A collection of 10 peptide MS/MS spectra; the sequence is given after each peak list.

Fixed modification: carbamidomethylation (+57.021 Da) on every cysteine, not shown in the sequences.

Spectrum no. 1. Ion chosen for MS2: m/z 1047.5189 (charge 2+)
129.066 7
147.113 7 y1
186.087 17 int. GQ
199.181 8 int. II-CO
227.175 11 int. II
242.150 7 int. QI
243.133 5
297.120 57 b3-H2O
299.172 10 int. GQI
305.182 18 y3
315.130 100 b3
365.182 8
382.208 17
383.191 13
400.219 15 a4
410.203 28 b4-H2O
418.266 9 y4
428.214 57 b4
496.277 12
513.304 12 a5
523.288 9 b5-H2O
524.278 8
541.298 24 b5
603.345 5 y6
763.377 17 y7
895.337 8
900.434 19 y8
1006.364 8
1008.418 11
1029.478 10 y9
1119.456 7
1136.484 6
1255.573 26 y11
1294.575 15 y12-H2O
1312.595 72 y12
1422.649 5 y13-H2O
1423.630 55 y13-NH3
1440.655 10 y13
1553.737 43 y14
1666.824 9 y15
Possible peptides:
1. EGQIIIQGPEEHCNALGTK | 99%

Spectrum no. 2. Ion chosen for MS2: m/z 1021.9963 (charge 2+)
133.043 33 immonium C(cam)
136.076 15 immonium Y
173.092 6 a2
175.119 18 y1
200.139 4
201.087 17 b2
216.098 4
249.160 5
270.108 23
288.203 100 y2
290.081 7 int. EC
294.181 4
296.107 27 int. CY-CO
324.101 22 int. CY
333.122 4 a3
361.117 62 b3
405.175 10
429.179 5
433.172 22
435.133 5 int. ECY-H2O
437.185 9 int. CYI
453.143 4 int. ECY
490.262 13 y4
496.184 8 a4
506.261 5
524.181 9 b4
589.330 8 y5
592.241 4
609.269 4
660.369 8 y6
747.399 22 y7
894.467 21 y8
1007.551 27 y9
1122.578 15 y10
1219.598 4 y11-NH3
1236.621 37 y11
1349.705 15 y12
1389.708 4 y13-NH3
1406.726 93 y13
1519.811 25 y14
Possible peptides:
1. AECYIGLNDLFSAVSDIR | 99%

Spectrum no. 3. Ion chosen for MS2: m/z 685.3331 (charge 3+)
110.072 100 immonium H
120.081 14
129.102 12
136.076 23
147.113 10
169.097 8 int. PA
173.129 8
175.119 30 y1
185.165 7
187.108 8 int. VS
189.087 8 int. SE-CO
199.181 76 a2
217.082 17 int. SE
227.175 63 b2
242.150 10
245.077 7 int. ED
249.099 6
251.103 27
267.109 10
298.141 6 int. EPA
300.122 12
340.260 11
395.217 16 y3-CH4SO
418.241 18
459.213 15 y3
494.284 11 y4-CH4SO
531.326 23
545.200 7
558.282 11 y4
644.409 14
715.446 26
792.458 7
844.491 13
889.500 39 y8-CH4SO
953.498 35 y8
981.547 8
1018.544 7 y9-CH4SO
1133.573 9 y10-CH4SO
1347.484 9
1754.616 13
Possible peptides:
1. LLVSEEDADEPANIVHM[Oxidation]R | 90%

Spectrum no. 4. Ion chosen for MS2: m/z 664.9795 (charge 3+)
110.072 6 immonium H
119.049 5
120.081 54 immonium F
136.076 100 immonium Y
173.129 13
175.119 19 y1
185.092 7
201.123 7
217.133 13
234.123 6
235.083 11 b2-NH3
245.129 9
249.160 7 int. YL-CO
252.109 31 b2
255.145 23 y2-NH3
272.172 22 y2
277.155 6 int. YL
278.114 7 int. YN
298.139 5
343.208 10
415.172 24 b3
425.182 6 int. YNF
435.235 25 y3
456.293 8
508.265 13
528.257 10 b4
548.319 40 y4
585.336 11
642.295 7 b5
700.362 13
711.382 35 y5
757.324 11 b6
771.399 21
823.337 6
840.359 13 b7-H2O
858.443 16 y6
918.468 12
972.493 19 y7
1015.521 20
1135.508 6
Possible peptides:
1. NHYLNDTYNFYLYPR | 99%

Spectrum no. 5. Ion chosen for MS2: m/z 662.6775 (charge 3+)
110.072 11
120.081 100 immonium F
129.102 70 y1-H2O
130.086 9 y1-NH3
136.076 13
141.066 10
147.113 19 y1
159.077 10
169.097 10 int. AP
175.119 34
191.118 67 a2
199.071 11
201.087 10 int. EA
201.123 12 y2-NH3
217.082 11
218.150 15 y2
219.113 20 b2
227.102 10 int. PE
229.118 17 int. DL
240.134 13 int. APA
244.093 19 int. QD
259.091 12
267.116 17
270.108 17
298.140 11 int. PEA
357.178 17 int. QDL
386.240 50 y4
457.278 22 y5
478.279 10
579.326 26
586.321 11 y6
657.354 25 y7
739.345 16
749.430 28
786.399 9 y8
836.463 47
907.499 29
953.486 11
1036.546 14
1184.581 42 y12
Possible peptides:
1. AFQDLVKPEATEAEAPAAK | 99%

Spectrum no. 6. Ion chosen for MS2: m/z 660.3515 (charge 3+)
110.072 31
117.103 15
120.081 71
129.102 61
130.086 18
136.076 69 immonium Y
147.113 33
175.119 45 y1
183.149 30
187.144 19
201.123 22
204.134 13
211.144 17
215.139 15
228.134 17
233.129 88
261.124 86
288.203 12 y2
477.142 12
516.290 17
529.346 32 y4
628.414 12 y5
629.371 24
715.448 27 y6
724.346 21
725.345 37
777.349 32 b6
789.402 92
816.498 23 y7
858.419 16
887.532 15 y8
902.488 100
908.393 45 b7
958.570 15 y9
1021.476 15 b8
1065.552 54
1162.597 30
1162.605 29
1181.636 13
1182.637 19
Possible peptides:
1. VYNREDMIAATSVLQIR | 99%

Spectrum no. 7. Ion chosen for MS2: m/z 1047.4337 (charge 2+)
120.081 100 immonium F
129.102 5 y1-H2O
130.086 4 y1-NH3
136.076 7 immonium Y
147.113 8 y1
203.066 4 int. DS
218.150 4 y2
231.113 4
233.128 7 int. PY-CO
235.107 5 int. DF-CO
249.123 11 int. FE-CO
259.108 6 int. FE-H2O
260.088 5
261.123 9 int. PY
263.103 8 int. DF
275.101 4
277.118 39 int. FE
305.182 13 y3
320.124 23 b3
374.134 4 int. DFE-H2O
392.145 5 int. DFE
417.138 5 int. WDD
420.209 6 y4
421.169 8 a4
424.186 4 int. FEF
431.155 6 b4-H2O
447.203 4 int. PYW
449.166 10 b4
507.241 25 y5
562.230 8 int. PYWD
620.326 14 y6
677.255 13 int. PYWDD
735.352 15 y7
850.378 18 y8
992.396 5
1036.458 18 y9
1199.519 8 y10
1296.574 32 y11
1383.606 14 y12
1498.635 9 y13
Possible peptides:
1. GDFEFDSPYWDDISDSAK | 99%

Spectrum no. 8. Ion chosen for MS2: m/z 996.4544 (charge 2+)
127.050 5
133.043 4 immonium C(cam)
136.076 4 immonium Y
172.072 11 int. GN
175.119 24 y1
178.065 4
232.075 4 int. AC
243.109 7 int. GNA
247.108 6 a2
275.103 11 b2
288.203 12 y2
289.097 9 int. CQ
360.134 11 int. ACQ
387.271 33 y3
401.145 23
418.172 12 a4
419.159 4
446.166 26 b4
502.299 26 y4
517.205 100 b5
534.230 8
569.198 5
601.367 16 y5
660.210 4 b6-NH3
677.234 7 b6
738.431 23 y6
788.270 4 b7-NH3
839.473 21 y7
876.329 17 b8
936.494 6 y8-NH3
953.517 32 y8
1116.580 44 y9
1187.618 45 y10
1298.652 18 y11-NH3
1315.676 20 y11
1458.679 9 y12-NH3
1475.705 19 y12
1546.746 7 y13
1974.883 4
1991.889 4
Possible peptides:
1. [Gln->pyro-Glu]-QYGNACQAYNTHVDVLR | 99%

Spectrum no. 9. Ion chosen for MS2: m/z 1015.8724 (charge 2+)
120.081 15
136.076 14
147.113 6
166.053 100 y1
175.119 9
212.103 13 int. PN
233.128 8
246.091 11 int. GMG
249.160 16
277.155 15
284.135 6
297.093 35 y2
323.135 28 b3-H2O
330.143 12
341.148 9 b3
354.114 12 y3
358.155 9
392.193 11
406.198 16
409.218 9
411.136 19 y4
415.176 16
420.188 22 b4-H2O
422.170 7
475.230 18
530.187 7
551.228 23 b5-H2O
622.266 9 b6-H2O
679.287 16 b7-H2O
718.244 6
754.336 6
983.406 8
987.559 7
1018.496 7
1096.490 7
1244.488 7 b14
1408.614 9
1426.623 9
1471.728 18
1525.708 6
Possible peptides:
1. EPNPMAGMGGGMGGMGGMGGMM[Oxidation] | 85%
2. EPNPMAGMGGGMGGMGGMGGM[Oxidation]M | 5%
Too few site-determining ions to place the modification firmly.

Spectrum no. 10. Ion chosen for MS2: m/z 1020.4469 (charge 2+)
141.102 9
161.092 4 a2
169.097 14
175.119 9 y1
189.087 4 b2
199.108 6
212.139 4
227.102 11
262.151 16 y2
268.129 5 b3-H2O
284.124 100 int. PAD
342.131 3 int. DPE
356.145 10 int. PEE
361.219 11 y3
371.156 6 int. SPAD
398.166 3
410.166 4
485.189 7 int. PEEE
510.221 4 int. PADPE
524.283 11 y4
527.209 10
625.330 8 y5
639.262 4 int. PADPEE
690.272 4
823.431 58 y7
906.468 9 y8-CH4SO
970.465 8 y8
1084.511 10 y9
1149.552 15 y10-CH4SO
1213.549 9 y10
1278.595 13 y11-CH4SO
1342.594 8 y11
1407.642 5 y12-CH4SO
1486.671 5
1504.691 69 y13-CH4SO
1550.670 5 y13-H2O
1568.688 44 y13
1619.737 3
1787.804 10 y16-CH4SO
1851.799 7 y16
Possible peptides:
1. TSPADPEEENM[Oxidation]PTTYVSR | 99%

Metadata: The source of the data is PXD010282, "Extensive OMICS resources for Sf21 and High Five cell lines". Species in the dataset: Spodoptera frugiperda and Trichoplusia ni. The protein sample was treated with trypsin for digestion. These are deconvoluted peaks, so an ion of higher charge, the precursor included, can appear at its 1+ m/z.